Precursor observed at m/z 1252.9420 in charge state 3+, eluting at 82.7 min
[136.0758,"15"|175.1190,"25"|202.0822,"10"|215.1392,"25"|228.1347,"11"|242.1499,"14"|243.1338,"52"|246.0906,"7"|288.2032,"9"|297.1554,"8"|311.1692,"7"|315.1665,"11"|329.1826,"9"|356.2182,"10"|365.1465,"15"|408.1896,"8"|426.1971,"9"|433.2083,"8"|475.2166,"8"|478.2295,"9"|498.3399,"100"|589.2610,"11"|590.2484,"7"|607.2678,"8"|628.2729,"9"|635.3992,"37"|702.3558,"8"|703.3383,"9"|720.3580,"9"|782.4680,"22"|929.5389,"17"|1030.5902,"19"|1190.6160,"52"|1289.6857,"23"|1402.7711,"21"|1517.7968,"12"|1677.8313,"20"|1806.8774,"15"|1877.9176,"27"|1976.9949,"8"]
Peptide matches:
1. IELNSYLQSLMNASTDVAEC(cam)DLVC(cam)TFFHPLLR: 99%
Error: +1.2 ppm; Share of listed intensity explained: 89%; Precursor neutral mass: 3755.804 Da
Marked peaks: y1 = 175.1190, y2 = 288.2032, y4 = 498.3399, y5 = 635.3992, y6 = 782.4680, y7 = 929.5389, y8 = 1030.5902, y9 = 1190.6160, y10 = 1289.6857, y11 = 1402.7711, y12 = 1517.7968, y13 = 1677.8313, y14 = 1806.8774, y15 = 1877.9176, y16 = 1976.9949, b2 = 243.1338, b3 = 356.2182, b6 = 720.3580, b6-18 = 702.3558, b6-17 = 703.3383, a2 = 215.1392, int(NS) = 202.0822, int(LN) = 228.1347, int(LQ) = 242.1499, int(MN) = 246.0906, int(LNS-18) = 297.1554, int(LNS) = 315.1665, int(LQS) = 329.1826, int(NSY) = 365.1465, int(LNSY) = 478.2295, Imm-Y = 136.0758

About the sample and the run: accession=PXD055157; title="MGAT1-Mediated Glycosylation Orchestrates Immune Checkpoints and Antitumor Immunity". Origin (species): Homo sapiens. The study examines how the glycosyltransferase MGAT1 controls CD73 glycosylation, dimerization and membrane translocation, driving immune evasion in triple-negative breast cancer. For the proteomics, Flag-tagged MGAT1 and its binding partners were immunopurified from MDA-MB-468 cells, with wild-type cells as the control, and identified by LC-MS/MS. The sample: strain: MDA-MB-468; material: cell lysate; extract: anti-Flag immunopurification, on-bead digest. Peptides were generated by digestion with trypsin. The instrument was Q Exactive Plus, and the fragmentation method was HCD.